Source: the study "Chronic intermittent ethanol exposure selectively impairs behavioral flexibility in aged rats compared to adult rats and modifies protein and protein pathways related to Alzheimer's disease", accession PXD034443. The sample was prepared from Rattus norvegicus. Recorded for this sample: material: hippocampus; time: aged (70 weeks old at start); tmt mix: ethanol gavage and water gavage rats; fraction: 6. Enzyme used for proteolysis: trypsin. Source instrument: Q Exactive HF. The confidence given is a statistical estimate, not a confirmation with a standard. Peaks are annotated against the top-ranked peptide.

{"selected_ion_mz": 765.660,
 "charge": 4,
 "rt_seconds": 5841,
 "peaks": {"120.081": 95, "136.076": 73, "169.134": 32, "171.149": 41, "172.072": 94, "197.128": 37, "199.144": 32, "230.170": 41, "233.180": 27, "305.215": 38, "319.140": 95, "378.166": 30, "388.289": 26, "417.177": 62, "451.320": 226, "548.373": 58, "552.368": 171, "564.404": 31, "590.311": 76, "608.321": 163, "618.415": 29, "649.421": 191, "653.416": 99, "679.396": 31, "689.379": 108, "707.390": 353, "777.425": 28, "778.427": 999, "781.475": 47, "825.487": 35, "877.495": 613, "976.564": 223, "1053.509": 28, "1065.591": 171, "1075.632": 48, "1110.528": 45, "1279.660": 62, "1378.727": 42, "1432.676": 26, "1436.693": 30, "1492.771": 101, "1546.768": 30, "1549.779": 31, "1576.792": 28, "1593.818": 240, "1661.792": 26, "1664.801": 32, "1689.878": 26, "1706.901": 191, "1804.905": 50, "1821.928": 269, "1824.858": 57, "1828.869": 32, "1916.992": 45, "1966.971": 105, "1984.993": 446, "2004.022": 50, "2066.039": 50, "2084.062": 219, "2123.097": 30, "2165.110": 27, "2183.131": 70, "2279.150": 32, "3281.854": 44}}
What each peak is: nothing assigned
Suggested sequence: unknown
Observed mass: 3058.611 Da